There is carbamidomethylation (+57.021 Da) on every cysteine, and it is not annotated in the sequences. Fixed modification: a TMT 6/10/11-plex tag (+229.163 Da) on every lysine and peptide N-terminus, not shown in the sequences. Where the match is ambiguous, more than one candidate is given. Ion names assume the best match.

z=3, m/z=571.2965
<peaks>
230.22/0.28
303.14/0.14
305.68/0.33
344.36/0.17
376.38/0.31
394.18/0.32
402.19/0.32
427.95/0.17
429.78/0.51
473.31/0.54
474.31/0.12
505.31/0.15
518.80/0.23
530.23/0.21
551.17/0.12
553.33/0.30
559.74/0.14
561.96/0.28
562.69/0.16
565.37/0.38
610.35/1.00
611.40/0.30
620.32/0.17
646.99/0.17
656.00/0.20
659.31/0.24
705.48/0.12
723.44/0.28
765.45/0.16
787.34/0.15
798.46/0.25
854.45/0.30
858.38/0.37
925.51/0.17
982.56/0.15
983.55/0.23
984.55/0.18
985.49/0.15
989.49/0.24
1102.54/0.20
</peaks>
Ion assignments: 303.14 (y2); 305.68 (y5^2); 402.19 (b2 or y3); 427.95 (y7^2); 429.78 (b6^2); 473.31 (y4); 474.31 (y4 13C); 530.23 (b3); 565.37 (precursor-18^3); 610.35 (y5); 611.40 (y5 13C); 620.32 (b9^2); 646.99 (b10-18^2 or y11-18^2); 656.00 (y11^2 or b10^2); 659.31 (b4); 705.48 (b11^2); 723.44 (y6); 787.34 (b5); 854.45 (y7); 858.38 (b6); 925.51 (y8); 989.49 (b7); 1102.54 (b8)
Match: GDQEQAMLHAVQR (99%)
Molecular formula: C68[13C]4H119N22[15N]O23S
Backbone bonds with an ion: 8 of 12
Precursor neutral mass: 1710.868 Da
Order not fixed by the main ion series: G1-Q3, A10-V11, Q12-R13

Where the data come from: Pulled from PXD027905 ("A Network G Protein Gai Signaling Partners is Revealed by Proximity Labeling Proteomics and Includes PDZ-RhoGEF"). Material from Homo sapiens was analysed. Protein cleavage by trypsin. Which instrument and fragmentation? Orbitrap Fusion and CID. MS2 resolution: low (0.5 m/z tolerance).